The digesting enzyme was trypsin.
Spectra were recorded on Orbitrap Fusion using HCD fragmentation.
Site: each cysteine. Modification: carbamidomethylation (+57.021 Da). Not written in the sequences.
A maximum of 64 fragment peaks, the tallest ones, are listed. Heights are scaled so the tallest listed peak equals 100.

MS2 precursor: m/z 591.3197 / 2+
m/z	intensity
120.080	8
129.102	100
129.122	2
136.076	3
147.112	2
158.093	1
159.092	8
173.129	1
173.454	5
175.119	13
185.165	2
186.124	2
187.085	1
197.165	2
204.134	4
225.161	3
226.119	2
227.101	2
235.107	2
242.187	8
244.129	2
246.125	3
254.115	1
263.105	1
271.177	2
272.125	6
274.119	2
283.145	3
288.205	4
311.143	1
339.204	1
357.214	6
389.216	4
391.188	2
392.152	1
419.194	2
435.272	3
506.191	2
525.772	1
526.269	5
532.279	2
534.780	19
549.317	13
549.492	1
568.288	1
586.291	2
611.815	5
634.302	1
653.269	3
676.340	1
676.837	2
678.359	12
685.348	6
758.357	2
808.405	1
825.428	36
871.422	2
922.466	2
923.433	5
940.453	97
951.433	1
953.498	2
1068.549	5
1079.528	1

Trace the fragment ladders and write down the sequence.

A precursor at m/z 591.3197 with charge 2+ means a neutral mass of 1180.625 Da.

The y ions, taken from the C-terminus, build up from water plus a proton (19.018):
y1 175.119: +156.101 = R
y2 288.205: +113.086 = L/I
y3 435.272: +147.067 = F
y4 549.317: +114.045 = N
y5 678.359: +129.042 = E
y6 825.428: +147.069 = F
y7 940.453: +115.025 = D
y8 1068.549: +128.096 = K
Subtracting the last y ion from MH+: 113.08 = L/I

Start at 1.007 (a proton) and follow the b series from the N-terminus:
b2 242.187: +241.180 = a gap (could be K + L/I, in either order)
b3 357.214: +115.027 = D

Answer: the peptide is LKDFENFLR, with calculated mass 1180.624 Da. The masses do not tell L from I, so that choice is not read from the ladders.

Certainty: secure
Explained peaks:
120.080 imm F
158.093 y1-NH3+
175.119 y1+
225.161 b2-NH3+
235.107 DF-CO internal
242.187 b2+
244.129 b4-NH3++
263.105 DF internal
271.177 y2-NH3+
288.205 y2+
339.204 b3-H2O+
357.214 b3+
435.272 y3+
506.191 DFEN internal
525.772 y8-H2O++
526.269 y8-NH3++
534.780 y8++
549.317 y4+
678.359 y5+
808.405 y6-NH3+
825.428 y6+
923.433 y7-NH3+
940.453 y7+
1068.549 y8+